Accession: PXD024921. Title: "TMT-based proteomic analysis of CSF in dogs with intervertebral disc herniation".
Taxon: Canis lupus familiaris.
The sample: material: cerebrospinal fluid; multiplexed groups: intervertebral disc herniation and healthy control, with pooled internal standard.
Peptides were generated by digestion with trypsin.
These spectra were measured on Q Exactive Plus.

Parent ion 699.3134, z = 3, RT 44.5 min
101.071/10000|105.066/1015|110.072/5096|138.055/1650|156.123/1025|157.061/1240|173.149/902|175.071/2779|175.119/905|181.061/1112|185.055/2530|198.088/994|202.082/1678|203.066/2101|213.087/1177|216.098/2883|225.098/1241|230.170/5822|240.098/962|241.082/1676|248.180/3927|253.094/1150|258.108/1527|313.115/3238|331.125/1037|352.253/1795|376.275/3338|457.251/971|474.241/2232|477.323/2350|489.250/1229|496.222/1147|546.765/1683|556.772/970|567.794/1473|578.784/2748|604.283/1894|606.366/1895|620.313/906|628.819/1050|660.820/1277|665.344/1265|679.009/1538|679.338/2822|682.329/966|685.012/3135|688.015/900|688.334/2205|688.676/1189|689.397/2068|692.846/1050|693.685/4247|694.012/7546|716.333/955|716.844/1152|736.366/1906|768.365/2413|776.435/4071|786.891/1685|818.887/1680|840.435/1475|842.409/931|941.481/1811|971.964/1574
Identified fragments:
* 376.275 = y1
* 477.323 = y2
* 606.366 = y3
* 840.435 = y5
* 489.250 = y6²⁺
* 546.765 = y7²⁺
* 604.283 = y8²⁺
* 660.820 = y9²⁺
* 768.365 = y11²⁺
* 818.887 = y12²⁺
* 203.066 = b2
* 331.125 = b3
* 776.435 = y5-CH4SO
* 457.251 = y6-CH4SO²⁺
* 628.819 = y9-CH4SO²⁺
* 716.333 = y10-NH3²⁺
* 736.366 = y11-CH4SO²⁺
* 786.891 = y12-CH4SO²⁺
* 185.055 = b2-H2O
* 313.115 = b3-H2O
* 175.071 = a2
* 101.071 = Imm-Q
* 110.072 = Imm-H
* 230.170 = tag ion
Sequence: DSQETSQLDDHSM(ox)ETK(tmt) 99%
PTMs: oxidation on M13 and a TMT 6/10/11-plex tag on K16
Chemical formula: C80[13C]4H135N22[15N]O37S
Precursor error: -1.5 ppm
Share of listed intensity explained: 47%
Backbone bonds with an ion: 12 of 15
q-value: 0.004
Precursor neutral mass: 2094.918 Da